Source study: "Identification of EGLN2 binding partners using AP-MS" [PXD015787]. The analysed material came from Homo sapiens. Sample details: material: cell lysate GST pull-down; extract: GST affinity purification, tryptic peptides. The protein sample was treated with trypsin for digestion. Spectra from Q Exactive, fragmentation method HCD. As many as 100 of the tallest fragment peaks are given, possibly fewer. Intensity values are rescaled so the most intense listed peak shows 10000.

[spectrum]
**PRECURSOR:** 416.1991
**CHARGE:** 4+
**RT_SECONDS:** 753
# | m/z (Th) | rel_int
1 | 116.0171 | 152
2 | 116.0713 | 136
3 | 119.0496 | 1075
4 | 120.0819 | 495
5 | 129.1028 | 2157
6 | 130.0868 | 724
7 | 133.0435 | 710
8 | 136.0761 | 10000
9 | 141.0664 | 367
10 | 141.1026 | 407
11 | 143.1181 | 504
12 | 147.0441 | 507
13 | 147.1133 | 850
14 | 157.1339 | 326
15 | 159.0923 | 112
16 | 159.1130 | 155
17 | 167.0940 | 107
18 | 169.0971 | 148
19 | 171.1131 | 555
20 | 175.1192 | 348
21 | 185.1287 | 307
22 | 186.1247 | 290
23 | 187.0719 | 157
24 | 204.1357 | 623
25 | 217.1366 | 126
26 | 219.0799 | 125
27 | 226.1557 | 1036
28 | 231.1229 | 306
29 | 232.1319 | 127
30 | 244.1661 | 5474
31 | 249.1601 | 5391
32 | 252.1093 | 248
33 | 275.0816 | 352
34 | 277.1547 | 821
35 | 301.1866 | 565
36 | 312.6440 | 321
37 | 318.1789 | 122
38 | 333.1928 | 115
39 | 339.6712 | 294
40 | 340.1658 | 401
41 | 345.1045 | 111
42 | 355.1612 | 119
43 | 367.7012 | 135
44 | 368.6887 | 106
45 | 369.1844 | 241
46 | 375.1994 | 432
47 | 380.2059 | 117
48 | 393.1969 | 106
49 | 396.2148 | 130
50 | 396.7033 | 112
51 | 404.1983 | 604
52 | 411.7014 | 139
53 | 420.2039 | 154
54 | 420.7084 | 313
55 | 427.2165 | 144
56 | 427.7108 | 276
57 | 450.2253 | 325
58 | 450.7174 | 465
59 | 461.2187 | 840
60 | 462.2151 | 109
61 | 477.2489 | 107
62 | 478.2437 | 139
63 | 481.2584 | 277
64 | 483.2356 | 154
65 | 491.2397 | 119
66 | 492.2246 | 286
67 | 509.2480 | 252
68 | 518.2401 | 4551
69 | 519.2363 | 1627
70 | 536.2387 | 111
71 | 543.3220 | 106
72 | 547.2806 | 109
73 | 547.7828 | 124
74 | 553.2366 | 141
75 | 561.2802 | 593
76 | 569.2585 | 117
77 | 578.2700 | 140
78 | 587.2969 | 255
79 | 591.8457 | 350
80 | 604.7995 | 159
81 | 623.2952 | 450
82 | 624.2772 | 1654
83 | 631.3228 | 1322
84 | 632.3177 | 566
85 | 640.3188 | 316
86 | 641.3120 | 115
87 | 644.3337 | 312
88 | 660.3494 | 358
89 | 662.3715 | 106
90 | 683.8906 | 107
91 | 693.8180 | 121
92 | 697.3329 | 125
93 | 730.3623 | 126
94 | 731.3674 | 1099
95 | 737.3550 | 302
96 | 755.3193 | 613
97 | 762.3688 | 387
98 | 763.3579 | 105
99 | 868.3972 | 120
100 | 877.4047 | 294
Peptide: YIADK[+58.0055]HNMLGGC[+57.0215]PK
Confidence: 60%
Peak assignments: 147.1133 y1 | 244.1661 y2 | 404.1983 y3 | 461.2187 y4 | 518.2401 y5 | 631.3228 y6 | 762.3688 y7 | 277.1547 b2 | 450.7174 b7++ | 420.2039 b11+++ | 129.1028 y1-H2O | 130.0868 y1-NH3 | 226.1557 y2-H2O | 249.1601 a2 | 411.7014 parent-H2O++++ | 143.1181 int(LG-CO) | 157.1339 int(IA-CO) | 171.1131 int(LG) | 185.1287 int(IA) | 187.0719 int(AD) | 252.1093 int(HN) | 275.0816 int(GGC[+57.0215]) | 553.2366 int(DK[+58.0055]HN) | 133.0435 C(cam) immonium | 136.0761 Y immonium